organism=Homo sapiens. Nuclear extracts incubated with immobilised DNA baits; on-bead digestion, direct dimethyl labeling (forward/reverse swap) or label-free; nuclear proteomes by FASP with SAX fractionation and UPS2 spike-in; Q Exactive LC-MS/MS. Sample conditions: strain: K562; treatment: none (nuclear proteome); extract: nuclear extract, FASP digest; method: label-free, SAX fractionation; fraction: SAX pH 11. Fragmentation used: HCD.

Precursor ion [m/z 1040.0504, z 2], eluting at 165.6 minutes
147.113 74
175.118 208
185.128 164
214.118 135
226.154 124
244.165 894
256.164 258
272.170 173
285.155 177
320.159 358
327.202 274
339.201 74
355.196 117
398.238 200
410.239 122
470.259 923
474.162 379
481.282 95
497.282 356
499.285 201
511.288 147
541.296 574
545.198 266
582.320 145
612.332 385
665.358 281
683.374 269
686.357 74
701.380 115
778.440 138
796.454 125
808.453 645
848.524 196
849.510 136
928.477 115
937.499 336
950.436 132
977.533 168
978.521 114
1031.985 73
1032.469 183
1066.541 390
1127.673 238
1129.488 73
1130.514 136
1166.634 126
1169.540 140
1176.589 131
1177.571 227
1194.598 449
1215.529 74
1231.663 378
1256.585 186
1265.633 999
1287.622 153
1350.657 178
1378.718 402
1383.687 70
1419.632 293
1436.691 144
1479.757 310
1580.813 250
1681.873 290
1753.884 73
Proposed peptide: AIAAATTTLAQEEPVAAPEPK - 99%
Theoretical neutral mass: 2078.0895 Da | Precursor error: -1.6 ppm | Bond coverage: 17 of 20 | Protein: Serine/arginine repetitive matrix protein 1 (SRRM1, Q8IYB3) | Protein positions: 849-869 | Organism: Homo sapiens | Stretches of unproven order: A1-I2, P14-V15, P18-E19
Annotation: y1 (147.113) | b2 (185.128) | internal AAA (214.118) | y2-H2O (226.154) | y2 (244.165) | b3 (256.164) | b4 (327.202) | internal PVAA (339.201) | y3-H2O (355.196) | b5 (398.238) | y4 (470.259) | b6 (499.285) | y5 (541.296) | b7-H2O (582.320) | y6 (612.332) | b8-H2O (683.374) | b8 (701.380) | b9-H2O (796.454) | y8 (808.453) | y9 (937.499) | y10 (1066.541) | y11-H2O (1176.589) | y11-NH3 (1177.571) | y11 (1194.598) | y12 (1265.633) | y13 (1378.718) | y14 (1479.757) | y15 (1580.813) | y16 (1681.873)